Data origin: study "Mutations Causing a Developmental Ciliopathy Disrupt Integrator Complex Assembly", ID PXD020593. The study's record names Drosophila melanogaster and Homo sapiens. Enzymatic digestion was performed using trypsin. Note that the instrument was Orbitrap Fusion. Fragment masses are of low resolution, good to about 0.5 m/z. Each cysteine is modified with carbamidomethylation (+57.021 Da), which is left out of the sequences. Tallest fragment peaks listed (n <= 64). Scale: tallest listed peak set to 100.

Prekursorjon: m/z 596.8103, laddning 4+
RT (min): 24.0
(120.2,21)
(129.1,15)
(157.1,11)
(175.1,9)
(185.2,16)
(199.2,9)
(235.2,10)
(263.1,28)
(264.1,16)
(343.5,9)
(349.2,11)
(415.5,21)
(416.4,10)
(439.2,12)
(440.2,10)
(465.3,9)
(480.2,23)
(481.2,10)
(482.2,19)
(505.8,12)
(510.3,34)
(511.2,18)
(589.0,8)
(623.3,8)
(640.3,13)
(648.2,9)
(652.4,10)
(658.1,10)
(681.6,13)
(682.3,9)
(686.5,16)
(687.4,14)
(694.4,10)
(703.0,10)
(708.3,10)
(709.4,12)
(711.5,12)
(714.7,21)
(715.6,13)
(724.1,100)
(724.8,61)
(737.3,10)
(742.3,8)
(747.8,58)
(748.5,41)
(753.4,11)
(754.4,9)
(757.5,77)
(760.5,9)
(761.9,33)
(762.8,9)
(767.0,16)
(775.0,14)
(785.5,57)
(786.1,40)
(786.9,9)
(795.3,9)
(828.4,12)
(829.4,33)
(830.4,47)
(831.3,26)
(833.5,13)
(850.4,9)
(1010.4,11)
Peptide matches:
#1 KEGDDLFDRLNTQVLNEHLK	99%
PTMs: none
Elemental formula: C103H166N30O35
Precursor error: -0.5 ppm
Intensity explained: 17%
Bond coverage: 5 of 19
Source protein: DNA topoisomerase 1 (Top1, P30189)
Position in protein: 781-800
Organism: Drosophila melanogaster
Observed mass: 2383.212 Da
Stretches of unproven order: K1-T12, N16-E17, H18-K20
Annotated peaks: 120.2 [immonium F] | 129.1 [y1-18] | 199.2 [y3^2+] | 623.3 [y5-17] | 640.3 [y5] | 652.4 [b11^2+ or y16^3+] | 703.0 [b12^2+] | 724.1 [y12-18^2+] | 753.4 [y6] | 767.0 [b13^2+]